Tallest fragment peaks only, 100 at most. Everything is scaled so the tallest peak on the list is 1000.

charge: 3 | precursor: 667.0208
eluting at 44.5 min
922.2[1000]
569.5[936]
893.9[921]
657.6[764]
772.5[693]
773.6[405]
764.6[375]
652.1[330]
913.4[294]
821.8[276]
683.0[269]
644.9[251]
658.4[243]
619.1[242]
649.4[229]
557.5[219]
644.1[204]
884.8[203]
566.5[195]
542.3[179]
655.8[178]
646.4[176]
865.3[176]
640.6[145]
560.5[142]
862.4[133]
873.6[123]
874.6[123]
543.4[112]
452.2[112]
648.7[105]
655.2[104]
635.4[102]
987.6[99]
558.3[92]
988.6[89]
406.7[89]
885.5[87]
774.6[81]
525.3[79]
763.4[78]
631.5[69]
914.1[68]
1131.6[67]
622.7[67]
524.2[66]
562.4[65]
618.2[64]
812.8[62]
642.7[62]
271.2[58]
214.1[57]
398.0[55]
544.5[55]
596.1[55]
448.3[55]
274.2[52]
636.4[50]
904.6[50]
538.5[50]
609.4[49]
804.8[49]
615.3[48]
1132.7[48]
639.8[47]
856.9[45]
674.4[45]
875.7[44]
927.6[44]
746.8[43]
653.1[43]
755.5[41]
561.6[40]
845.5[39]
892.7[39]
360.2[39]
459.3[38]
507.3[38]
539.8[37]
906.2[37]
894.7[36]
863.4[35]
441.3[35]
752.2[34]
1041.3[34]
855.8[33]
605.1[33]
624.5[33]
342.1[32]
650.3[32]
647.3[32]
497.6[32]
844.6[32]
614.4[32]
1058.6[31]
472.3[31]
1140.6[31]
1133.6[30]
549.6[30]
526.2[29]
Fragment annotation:
  922.2 y16^2
  569.5 y9^2
  893.9 y15^2
  764.6 y12^2
  821.8 y13^2
  683.0 y11^2
  619.1 y10^2
  557.5 y4
  644.1 b12^2
  865.3 y14^2
  560.5 y9-H2O^2
  862.4 b8
  635.4 b6
  558.3 y4 M+1
  406.7 y6^2
  763.4 b7
  271.2 b3
  214.1 b2
  636.4 b6 M+1
  863.4 b8 M+1
  1058.6 b10
  472.3 b5
Candidate sequences: {"[+57.0215]-VGGSNYQVPVEVRPERR": "85%", "another sequence or form": "15%"}
Theoretical neutral mass: 1998.0395 Da
Precursor mass error: +0.5 ppm
Species: Staphylococcus aureus
Residues the ladder does not order: P9-V10, P14-R17

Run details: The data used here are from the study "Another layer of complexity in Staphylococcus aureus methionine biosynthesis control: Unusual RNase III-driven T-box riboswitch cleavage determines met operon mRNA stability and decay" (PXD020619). Sample source (organism): Staphylococcus aureus subsp. aureus str. Newman. Experimental condition: strain: Newman; material: cells; medium: chemically defined medium without methionine; treatment: methionine addition after methionine deprivation; dose: 10 mM methionine; time: 60 min after methionine addition; method: Orbitrap Elite, label-free. Proteolysis: trypsin. Which fragmentation method? CID. Expect fragment mass errors of up to 0.5 m/z.